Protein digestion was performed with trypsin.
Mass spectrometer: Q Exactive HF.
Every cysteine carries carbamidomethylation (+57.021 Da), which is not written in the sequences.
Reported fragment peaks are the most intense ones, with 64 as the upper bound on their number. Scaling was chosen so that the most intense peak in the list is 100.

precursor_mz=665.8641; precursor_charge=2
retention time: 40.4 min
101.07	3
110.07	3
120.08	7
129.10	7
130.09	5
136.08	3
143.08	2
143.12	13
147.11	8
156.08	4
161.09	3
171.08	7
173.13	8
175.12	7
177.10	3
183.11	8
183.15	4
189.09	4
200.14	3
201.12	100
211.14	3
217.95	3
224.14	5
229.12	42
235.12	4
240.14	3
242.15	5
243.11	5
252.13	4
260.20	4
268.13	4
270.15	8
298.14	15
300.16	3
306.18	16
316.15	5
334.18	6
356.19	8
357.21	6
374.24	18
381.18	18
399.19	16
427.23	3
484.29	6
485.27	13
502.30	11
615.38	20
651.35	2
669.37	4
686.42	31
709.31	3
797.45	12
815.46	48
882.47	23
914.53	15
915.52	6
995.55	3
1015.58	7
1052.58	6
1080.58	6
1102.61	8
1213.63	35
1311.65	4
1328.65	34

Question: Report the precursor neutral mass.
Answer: 1329.714 Da, from (m/z − 1.00728) × 2.

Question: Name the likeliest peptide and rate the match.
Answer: DLSTVEALQNLK (prob. 0.99)

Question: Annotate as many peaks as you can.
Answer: 201.12: a2, 815.46: y7, 229.12: b2, 686.42: y6, 615.38: y5, 374.24: y3, 399.19: b4-H2O, 914.53: y8, 298.14: b3-H2O, 485.27: y4-NH3, 797.45: y7-H2O, 502.30: y4, 147.11: y1, 356.19: int LQN, 1102.61: y10, 1015.58: y9, 171.08: int ST-H2O, 129.10: y1-H2O, 484.29: y4-H2O, 357.21: y3-NH3, 316.15: b3, 130.09: y1-NH3, 242.15: int LQ, 243.11: int QN, 260.20: y2, 189.09: int ST, 300.16: int VEA, 101.07: Q immonium, 427.23: int ALQN, 161.09: int ST-CO

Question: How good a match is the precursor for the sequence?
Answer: Calculated m/z: 665.8643; error: -0.3 ppm.

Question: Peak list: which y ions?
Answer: y1, y2, y3, y4, y5, y6, y7, y8, y9 and y10.

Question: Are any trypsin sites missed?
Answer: No site was missed.

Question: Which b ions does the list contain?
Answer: b2 and b3.